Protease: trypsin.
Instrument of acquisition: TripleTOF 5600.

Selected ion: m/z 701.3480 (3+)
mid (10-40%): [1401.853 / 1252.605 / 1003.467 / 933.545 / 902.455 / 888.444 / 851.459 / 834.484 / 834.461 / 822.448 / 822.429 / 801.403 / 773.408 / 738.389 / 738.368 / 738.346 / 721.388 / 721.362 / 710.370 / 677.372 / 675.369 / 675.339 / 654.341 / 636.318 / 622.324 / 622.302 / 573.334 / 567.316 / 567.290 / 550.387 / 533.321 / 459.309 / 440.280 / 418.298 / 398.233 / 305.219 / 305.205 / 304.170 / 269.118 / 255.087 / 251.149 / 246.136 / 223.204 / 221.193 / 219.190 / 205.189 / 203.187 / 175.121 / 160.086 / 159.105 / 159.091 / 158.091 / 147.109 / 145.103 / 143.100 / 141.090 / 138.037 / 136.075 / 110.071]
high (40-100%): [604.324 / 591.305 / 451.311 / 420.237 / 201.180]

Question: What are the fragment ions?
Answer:
y1-NH3: 158.091
y1: 175.121
b1: 420.237
b3: 591.305
y5: 604.324
y6: 675.369
b4: 738.368
y7: 822.429
b5: 851.459

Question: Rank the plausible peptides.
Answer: [iTRAQ8plex]-DGNFIGQDEFAGPFQR
Chance of being right: 99%